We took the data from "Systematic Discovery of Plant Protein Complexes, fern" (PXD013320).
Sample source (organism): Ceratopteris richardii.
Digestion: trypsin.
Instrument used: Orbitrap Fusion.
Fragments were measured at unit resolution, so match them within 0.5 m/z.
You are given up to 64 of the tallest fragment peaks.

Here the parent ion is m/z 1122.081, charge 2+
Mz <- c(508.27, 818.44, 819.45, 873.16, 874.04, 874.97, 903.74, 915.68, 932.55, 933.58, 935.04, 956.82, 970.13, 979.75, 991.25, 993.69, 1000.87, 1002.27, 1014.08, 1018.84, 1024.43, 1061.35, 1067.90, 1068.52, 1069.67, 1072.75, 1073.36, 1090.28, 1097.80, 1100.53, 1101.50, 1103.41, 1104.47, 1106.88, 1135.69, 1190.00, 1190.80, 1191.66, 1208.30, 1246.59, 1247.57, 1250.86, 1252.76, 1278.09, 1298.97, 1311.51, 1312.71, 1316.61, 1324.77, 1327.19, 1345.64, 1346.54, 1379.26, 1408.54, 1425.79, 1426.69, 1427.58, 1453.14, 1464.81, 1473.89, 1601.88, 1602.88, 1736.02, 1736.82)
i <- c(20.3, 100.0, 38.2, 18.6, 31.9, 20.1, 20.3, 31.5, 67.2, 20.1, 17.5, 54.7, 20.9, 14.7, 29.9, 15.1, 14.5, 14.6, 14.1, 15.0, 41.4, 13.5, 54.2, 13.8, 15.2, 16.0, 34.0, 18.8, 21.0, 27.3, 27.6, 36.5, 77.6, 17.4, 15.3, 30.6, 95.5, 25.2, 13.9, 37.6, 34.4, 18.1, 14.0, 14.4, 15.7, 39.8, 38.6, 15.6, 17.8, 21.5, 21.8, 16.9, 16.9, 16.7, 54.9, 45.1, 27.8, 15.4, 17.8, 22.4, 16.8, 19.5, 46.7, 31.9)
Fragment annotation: 508.27 = y3; 818.44 = y6; 932.55 = y7; 1246.59 = y10; 1345.64 = y11; 1473.89 = y12; 1601.88 = y13; 1425.79 = b14; 1736.02 = b17; 1100.53 = y9-NH3; 819.45 = y6+i; 933.58 = y7+i; 1247.57 = y10+i; 1346.54 = y11+i; 1426.69 = b14+i; 1602.88 = y13+i; 1736.82 = b17+i
Likeliest peptide: GLVTSIAQQVEGQNPNVWFR
Confidence in the match: high, 90%
Mods: none | Formula: C100H155N29O30 | Bond coverage: 7 of 19 | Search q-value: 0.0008 | Taxon: Ceratopteris richardii | Stretches of unproven order: G1-A7, E11-Q13, P15-V17, W18-R20